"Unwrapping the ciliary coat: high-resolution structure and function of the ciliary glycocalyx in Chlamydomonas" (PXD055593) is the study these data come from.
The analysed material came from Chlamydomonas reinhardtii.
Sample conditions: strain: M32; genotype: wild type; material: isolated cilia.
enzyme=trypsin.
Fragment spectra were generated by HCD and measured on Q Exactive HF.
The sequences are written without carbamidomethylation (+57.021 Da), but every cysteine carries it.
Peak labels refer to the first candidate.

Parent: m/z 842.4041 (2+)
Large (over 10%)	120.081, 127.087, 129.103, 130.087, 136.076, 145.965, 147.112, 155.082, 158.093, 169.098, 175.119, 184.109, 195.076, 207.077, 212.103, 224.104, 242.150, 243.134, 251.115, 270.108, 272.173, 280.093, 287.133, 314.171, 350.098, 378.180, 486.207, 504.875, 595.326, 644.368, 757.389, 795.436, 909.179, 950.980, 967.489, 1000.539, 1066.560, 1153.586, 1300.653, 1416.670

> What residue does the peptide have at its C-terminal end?
Arginine, i.e. R.

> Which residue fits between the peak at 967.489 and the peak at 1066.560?
The gap is 99.071, which matches valine (V), residue mass 99.068.

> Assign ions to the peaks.
imm. F: 120.081
internal-PG-28: 127.087
imm. Y: 136.076
internal-PG: 155.082
y1-17: 158.093
y1: 175.119
a2: 184.109
b2-17: 195.076
b2: 212.103
b3-18: 251.115
internal-PGD: 270.108
y3-17: 378.180
y5: 595.326
y7: 795.436
y9: 967.489
y10: 1066.560
y11: 1153.586
y12: 1300.653

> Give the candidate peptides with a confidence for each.
NPGDFSVGDTVSIYGR
Reliability: secure, 99%
Also possible: n/a

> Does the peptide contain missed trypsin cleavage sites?
None present.

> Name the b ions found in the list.
b2.